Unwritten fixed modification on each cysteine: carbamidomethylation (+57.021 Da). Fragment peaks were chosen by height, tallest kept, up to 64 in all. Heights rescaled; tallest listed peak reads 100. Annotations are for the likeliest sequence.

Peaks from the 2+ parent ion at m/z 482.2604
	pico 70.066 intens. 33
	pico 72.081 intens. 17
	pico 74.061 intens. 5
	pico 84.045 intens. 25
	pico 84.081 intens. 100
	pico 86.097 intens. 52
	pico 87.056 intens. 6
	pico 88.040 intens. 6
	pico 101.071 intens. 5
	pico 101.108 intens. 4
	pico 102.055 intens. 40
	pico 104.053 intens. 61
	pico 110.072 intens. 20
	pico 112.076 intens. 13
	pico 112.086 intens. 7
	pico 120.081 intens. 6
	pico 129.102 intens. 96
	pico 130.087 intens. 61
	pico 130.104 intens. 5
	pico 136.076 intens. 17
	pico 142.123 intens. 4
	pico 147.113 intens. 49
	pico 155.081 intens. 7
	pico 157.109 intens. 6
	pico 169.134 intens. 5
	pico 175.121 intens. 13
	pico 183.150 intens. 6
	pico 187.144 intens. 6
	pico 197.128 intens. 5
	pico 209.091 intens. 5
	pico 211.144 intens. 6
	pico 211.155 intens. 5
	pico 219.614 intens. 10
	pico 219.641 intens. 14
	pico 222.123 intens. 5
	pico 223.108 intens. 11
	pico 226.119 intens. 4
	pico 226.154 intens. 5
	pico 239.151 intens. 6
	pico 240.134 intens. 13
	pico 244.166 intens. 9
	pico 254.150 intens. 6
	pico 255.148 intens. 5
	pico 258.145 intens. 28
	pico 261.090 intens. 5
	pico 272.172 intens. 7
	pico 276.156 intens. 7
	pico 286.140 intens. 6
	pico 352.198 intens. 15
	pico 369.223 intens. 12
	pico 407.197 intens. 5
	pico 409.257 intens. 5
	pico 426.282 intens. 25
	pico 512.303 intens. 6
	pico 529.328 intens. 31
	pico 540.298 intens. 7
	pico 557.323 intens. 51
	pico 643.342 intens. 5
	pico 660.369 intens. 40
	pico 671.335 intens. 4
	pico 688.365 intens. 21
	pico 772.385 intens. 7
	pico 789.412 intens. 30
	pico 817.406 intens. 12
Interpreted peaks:
147.11  y1 +K
276.16  y2 +E
407.20  y3 +M
426.28  b4
557.32  b5 +M
688.37  b6 +M
817.41  b7 +E
129.10  y1-H2O
130.09  y1-NH3
258.15  y2-H2O
239.15  b2-NH3
409.26  b4-NH3
540.30  b5-NH3
671.34  b6-NH3
529.33  a5
660.37  a6
789.41  a7
72.08  immonium V
84.05  immonium E-H2O
84.08  immonium K-NH3
86.10  immonium L/I
101.11  immonium K
102.06  immonium E
104.05  immonium M
112.09  immonium R-NH3
130.10  y1-H2O isotope
Top candidate: RVIGMMEK
Match confidence: 0.98
Alternatives: none found
PTMs: none | Molecular formula: C40H74N12O11S2 | Intensity explained: 71% | Source protein: Heat shock protein 90, putative (PF3D7_1443900, Q8IL32) | Species: Plasmodium falciparum | Order taken from the database: R1-G4

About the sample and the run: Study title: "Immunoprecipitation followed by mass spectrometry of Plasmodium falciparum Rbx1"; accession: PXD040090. The sample was prepared from Plasmodium falciparum 3D7. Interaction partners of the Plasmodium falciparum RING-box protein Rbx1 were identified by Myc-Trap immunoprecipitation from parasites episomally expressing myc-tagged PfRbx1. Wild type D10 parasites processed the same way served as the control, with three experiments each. Parasite lysates (NP-40) immunoprecipitated with Myc-Trap beads; eluates stacked on SDS-PAGE, in-gel trypsin digestion; LC-MS/MS on Q Exactive HF with HCD fragmentation. Recorded for this sample: genotype: episomal PfRbx1-myc expression; treatment: Myc-Trap immunoprecipitation; extract: anti-Myc immunoprecipitate eluate. The protease used was trypsin. Data were collected with HCD fragmentation on Q Exactive HF.